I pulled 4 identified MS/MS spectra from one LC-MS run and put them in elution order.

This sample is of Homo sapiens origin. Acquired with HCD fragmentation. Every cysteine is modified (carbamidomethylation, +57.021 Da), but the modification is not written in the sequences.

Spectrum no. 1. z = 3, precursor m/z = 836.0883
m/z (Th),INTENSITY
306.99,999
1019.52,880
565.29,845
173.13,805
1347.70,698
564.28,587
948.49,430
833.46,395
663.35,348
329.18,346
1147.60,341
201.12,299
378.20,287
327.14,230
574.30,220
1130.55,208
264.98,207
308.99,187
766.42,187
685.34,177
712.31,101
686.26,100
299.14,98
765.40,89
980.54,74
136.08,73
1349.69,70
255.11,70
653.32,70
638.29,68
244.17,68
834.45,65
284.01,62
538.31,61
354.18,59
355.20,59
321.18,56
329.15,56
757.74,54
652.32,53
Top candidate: [+42.0106]-MAKLEECVRSIQADGLVWGSSK
Probability correct: 85%
Runners-up: none of these (15%)
Fragment ions: {"173.13": "int(SI-CO)", "201.12": "int(SI)", "321.18": "y3", "329.18": "int(SIQ)", "378.20": "y4", "564.28": "y5", "565.29": "y11-H2O++", "574.30": "y11++", "663.35": "y6", "833.46": "y8", "948.49": "y9", "1019.52": "y10", "1130.55": "y11-NH3", "1147.60": "y11", "1347.70": "y13"}

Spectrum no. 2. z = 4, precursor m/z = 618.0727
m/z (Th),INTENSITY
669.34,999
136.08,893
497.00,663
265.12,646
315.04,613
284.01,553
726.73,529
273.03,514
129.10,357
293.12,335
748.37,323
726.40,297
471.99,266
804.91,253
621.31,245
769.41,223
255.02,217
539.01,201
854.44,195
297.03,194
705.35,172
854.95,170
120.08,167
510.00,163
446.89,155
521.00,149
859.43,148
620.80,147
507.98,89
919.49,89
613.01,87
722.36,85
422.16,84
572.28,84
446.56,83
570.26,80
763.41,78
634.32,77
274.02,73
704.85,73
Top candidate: YSGAQVRVLSAPPHFHFGQTNR
Probability correct: 90%
Fragment ions: {"120.08": "imm. F", "136.08": "imm. Y", "446.56": "y11+++", "572.28": "y9++", "620.80": "y10++", "669.34": "y11++", "704.85": "y12++", "722.36": "y6", "748.37": "y13++", "769.41": "y21+++", "804.91": "y14++", "854.44": "y15++", "859.43": "y7"}

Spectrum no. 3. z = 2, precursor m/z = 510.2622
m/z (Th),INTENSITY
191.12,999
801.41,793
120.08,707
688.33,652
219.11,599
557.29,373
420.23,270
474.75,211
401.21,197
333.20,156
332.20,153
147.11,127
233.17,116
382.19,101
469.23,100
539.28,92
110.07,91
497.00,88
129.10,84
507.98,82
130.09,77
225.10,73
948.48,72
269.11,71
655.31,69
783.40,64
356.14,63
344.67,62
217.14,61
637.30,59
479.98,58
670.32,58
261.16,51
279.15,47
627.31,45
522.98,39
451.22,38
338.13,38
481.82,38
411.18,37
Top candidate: AFLMHSWK
Probability correct: 99%
Fragment ions: {"110.07": "imm. H", "120.08": "imm. F", "129.10": "y1-H2O", "130.09": "y1-NH3", "147.11": "y1", "191.12": "a2", "219.11": "b2", "225.10": "int(HS)", "233.17": "int(FL-CO)", "261.16": "int(FL)", "269.11": "int(MH)", "279.15": "y4++", "332.20": "b3", "333.20": "y2", "338.13": "int(MHS-H2O)", "344.67": "y5++", "356.14": "int(MHS)", "382.19": "int(LMH)", "401.21": "y6++", "411.18": "int(HSW)", "420.23": "y3", "469.23": "int(LMHS)", "474.75": "y7++", "539.28": "y4-H2O", "557.29": "y4", "670.32": "y5-H2O", "688.33": "y5", "783.40": "y6-H2O", "801.41": "y6", "948.48": "y7"}

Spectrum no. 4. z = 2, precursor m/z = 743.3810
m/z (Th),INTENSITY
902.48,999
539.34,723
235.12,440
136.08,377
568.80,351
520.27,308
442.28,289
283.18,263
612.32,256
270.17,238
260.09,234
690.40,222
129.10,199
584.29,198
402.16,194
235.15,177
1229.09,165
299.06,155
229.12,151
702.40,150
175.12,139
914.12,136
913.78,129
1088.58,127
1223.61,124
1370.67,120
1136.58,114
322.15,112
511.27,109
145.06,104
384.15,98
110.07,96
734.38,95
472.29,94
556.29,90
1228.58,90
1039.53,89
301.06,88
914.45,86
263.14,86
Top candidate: YVSPHPDAFPSLR
Probability correct: 99%
Fragment ions: {"110.07": "imm. H", "136.08": "imm. Y", "175.12": "y1", "235.12": "int(PH)", "235.15": "a2", "263.14": "b2", "322.15": "int(SPH)", "472.29": "y4", "511.27": "y9-H2O++", "520.27": "y9++", "568.80": "y10++", "584.29": "b5", "612.32": "y11++", "690.40": "y6", "734.38": "p-H2O++", "902.48": "y8", "1039.53": "y9", "1136.58": "y10", "1223.61": "y11"}